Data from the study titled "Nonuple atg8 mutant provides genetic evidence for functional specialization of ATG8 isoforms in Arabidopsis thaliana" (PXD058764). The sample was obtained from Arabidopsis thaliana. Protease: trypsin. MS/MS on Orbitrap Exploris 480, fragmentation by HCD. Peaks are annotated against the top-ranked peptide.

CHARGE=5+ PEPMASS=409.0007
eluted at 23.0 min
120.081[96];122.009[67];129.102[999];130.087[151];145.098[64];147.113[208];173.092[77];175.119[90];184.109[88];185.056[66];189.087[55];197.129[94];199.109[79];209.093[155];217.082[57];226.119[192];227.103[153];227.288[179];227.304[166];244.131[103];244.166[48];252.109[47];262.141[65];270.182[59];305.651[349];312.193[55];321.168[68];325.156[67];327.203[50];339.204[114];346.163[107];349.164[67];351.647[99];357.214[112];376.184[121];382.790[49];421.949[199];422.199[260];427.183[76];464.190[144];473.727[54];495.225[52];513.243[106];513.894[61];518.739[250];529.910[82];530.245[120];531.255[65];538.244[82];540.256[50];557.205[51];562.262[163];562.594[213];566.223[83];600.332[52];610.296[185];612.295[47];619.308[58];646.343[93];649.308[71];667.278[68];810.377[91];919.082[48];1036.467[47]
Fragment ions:
mz,ion
129.102,y1-H2O
130.087,y1-NH3
147.113,y1
226.119,b2-H2O
227.103,b2-NH3
244.131,b2
252.109,int. GGH
262.141,y2
305.651,y5++
339.204,b3-H2O
346.163,y9+++
349.164,int. PHN
357.214,b3
376.184,y3
427.183,int. PEAE
464.190,int. PHND
513.243,y4
518.739,y9++
529.910,y15+++
530.245,y15+++ M+1
562.262,y16+++
562.594,y16+++ M+1
610.296,y5
810.377,y7
1036.467,y9
Candidate: DKLPGGHN(+0.98)GKPEAEPHNDK (high)
Chemical formula: C86H133N27O31
Calculated mass: 2039.9661 Da
Share of listed intensity explained: 57%
Backbone bonds with an ion: 10 of 18
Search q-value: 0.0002
Observed mass: 2039.967 Da